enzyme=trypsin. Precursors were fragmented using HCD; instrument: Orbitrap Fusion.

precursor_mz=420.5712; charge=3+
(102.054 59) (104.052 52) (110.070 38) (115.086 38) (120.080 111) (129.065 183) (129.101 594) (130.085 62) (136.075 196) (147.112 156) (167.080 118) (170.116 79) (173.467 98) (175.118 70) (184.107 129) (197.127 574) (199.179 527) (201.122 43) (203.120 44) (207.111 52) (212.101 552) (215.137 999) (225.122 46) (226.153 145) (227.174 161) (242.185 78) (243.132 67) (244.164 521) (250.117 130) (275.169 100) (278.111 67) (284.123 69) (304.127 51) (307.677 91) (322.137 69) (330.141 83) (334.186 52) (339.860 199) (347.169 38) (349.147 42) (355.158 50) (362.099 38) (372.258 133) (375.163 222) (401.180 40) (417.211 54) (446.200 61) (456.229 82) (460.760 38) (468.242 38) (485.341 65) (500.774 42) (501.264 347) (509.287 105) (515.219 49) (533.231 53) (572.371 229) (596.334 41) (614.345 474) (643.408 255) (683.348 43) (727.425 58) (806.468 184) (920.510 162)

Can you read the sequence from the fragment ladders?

The precursor, m/z 420.5712 with charge state 3+, has neutral mass 1258.692 Da.

Start at 19.018 (water plus a proton) and follow the y series from the C-terminus:
y1 147.112: +128.094 = K
y2 244.164: +97.052 = P
y3 372.258: +128.094 = K
y4 485.341: +113.083 = L/I
y5 572.371: +87.030 = S
y6 643.408: +71.037 = A
y7 806.468: +163.060 = Y
y8 920.510: +114.042 = N
The gap from the last y ion to the whole peptide (MH+) is 339.19, which corresponds to a gap, left open

What the steps support is [gap 339.19]NYASLKPK; they leave the rest open. L is written for L/I.

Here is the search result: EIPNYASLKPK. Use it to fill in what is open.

339.19 = EIP (calculated 339.179)
Total: 1258.692 Da calculated, 1258.692 Da from the precursor.

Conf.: 99%
Labelled peaks:
| m/z | ion |
|---|---|
| 215.137 | a2 |
| 129.101 | y1-H2O |
| 244.164 | y2 |
| 643.408 | y6 |
| 572.371 | y5 |
| 375.163 | internal PNY |
| 339.860 | y9 3+ |
| 136.075 | immonium Y |
| 806.468 | y7 |
| 920.510 | y8 |
| 147.112 | y1 |
| 226.153 | y2-H2O |
| 372.258 | y3 |
| 509.287 | y9 2+ |
| 322.137 | internal YAS |
| 243.132 | b2 |
| 485.341 | y4 |
| 130.085 | y1-NH3 |
| 446.200 | internal PNYA |
| 102.054 | a1 |
| 533.231 | internal PNYAS |
| 304.127 | internal YAS-H2O |
| 225.122 | b2-H2O |
| 349.147 | internal NYA |
| 500.774 | y9-NH3 2+ |
| 460.760 | y8 2+ |